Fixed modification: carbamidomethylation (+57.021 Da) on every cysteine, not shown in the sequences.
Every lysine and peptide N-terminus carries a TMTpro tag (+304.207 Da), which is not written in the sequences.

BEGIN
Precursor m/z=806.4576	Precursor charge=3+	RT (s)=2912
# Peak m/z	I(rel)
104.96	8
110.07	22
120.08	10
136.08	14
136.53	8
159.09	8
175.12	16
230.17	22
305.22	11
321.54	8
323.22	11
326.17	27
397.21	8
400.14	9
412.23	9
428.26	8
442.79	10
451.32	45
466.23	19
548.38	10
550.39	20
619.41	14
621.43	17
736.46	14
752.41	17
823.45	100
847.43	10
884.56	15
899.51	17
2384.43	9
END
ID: TTGSTAPLDASLVYDAVK, 90%
PTMs: only the fixed ones
Intensity explained: 56%
Protein match: C-Jun-amino-terminal kinase-interacting protein 2 (Mapk8ip2, Q9ERE9)
Protein positions: 499-516
Protein's organism: Mus musculus
Neutral mass: 2416.351 Da
Stretches of unproven order: T1-T5, P7-V13
Ion assignments:
- b(6), 823.45
- y(1), 451.32
- int(PLD), 326.17
- y(2), 550.39
- b(5), 752.41
- y(3), 621.43
- y(5), 899.51
- immonium Y, 136.08
- y(4), 736.46
- cleaved tag, 305.22
- int(APLD), 397.21

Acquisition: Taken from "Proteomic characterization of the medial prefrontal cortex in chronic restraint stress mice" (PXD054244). The biological material was derived from Mus musculus. Conditions of this sample: material: medial prefrontal cortex. The digestion used trypsin. Which instrument? Orbitrap Fusion Lumos.